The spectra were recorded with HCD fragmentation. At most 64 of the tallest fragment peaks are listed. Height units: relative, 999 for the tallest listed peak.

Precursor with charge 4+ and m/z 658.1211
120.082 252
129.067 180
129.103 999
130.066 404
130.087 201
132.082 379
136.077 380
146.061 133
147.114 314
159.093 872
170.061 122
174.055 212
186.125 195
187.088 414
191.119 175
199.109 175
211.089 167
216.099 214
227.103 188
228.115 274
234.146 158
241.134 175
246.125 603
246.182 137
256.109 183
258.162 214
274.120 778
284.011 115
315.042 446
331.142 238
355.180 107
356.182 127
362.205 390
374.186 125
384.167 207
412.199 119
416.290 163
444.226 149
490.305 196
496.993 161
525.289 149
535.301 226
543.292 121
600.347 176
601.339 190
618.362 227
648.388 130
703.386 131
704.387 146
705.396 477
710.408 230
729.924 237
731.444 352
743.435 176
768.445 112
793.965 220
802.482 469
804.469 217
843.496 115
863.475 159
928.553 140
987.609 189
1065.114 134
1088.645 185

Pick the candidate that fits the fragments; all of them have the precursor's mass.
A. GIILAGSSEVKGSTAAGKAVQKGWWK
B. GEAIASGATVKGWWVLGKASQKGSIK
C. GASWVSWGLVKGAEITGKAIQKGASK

GASWVSWGLVKGAEITGKAIQKGASK (C). Totals of matched b and y ions: 4 for A, 1 for B and 18 for C.

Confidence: 99%
Interpreted peaks:
* 129.067 = b2
* 129.103 = y1-H2O
* 130.087 = y1-NH3
* 147.114 = y1
* 159.093 = imm. W
* 216.099 = b3
* 234.146 = y2
* 331.142 = internal SWG
* 362.205 = y4
* 384.167 = b4-H2O
* 444.226 = internal ASWV
* 490.305 = y5
* 600.347 = y6-H2O
* 601.339 = y6-NH3
* 618.362 = y6
* 710.408 = y21^3
* 729.924 = y15^2
* 731.444 = y7
* 743.435 = y22^3
* 793.965 = y16^2
* 802.482 = y8
* 843.496 = y17^2
* 928.553 = y19^2
* 987.609 = y10
* 1065.114 = y21^2
* 1088.645 = y11